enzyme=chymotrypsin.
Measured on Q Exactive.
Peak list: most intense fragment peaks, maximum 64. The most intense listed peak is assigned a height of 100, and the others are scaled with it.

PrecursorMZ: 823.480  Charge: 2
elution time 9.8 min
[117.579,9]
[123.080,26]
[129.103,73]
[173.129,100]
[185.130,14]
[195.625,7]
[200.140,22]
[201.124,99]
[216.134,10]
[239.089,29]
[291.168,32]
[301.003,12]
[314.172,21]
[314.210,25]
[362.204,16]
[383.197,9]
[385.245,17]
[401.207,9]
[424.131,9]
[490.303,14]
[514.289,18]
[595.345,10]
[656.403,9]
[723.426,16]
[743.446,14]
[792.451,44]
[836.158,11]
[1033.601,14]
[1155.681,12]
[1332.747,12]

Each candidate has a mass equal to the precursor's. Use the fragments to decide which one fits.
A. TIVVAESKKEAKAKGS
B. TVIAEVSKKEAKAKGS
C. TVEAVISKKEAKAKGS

Best fit: B

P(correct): 99%
Ions assigned: a2 at 173.129, internal IA at 185.130, internal AK at 200.140, b2 at 201.124, internal SK at 216.134, y3 at 291.168, internal IAE at 314.172, b3 at 314.210, y4 at 362.204, b4 at 385.245, y5 at 490.303, b5 at 514.289, b6-H2O at 595.345, y14(2+) at 723.426, y10 at 1033.601, y13 at 1332.747